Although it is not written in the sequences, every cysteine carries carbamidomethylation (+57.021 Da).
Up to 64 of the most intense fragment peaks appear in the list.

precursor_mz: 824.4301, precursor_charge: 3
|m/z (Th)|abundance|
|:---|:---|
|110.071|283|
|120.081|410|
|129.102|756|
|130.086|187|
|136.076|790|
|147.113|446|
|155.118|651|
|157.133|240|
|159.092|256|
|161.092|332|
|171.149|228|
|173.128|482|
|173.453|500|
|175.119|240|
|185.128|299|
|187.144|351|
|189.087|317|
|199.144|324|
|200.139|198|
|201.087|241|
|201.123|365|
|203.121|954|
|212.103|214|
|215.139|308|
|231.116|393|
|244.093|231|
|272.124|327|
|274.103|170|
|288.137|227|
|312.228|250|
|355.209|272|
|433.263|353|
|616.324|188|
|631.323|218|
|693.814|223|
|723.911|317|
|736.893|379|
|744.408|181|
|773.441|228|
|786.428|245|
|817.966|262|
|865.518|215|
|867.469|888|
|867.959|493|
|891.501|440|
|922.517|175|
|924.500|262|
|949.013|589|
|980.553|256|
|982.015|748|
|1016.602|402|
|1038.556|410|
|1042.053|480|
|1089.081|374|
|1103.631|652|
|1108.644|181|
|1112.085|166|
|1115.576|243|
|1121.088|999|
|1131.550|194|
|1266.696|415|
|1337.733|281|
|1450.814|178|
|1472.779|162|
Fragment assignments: 110.071 -> Imm-H; 120.081 -> Imm-F; 129.102 -> y1-H2O; 130.086 -> y1-NH3; 147.113 -> y1; 159.092 -> Imm-W; 200.139 -> y2-H2O; 201.123 -> y2-NH3; 203.121 -> a2; 231.116 -> b2; 244.093 -> int GAD; 288.137 -> b3; 355.209 -> y3; 817.966 -> y16++; 867.469 -> y8; 891.501 -> y17++; 949.013 -> y18++; 980.553 -> y9; 1042.053 -> y19++; 1108.644 -> y10; 1112.085 -> y21-H2O++; 1121.088 -> y21++
Suggested sequence: VMGTWDFGADLGLKLPSNTLHAK
Estimated confidence: 99%
Alternative assignments: -
PTMs: none
Formula: C112H175N29O32S
Theoretical neutral mass: 2470.2679 Da
Error: +0.2 ppm
Intensity explained: 40%
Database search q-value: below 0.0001
From protein: Aldehyde oxidoreductase (SMUL_2101, A0AA86AMD8)

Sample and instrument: Organisms in this study: Sulfurospirillum multivorans and Sulfurospirillum cavolei NBRC 109482. Conditions of this sample: material: cells; extract: crude extract, short SDS gel cleanup. The peptides result from digestion with trypsin. Acquisition details: instrument Orbitrap Fusion, fragmentation HCD.